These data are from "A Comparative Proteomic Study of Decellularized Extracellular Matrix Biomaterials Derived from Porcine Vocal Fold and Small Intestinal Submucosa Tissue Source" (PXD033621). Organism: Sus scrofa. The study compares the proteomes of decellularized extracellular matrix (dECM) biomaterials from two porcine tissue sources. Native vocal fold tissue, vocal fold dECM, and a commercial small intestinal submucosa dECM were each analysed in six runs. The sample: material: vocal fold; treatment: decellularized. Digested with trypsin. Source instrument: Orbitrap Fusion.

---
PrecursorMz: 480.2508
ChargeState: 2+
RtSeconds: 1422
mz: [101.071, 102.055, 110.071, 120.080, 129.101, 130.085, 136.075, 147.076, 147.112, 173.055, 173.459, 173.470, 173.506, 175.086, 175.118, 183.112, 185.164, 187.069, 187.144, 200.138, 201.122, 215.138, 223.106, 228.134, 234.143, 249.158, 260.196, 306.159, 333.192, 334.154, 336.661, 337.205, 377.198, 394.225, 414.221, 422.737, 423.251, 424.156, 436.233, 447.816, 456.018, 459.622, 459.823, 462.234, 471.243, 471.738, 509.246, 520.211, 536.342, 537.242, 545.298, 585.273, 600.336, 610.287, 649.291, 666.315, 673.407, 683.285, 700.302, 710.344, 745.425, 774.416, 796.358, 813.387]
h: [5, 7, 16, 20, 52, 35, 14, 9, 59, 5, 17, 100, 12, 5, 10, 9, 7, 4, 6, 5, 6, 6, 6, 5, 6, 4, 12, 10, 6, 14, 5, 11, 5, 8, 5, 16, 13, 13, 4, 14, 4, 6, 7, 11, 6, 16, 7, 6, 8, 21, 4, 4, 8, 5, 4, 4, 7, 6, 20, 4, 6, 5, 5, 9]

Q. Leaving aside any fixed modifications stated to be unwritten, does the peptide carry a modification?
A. No, none.

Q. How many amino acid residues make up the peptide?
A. It contains 8 residues.

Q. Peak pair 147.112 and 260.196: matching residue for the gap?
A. The two peaks differ by 113.084; this matches leucine or isoleucine (L/I), residue mass 113.084.

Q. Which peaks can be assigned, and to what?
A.
147.112  y(1)
260.196  y(2)
536.342  y(4)
673.407  y(5)
337.205  y(5)²⁺
394.225  y(6)²⁺
422.737  y(7)²⁺
173.055  b(2)
424.156  b(4)
537.242  b(5)
700.302  b(6)
813.387  b(7)
129.101  y(1)-H2O
130.085  y(1)-NH3
414.221  y(7)-NH3²⁺
520.211  b(5)-NH3
683.285  b(6)-NH3
796.358  b(7)-NH3
509.246  a(5)
471.243  precursor-H2O²⁺
471.738  precursor-NH3²⁺
110.071  immonium H
136.075  immonium Y

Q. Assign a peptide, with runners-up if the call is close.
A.
  DGNHLYLK, very high

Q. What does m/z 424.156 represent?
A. m/z 424.156 is b(4): the first 4 residues (DGNH), charge 1+.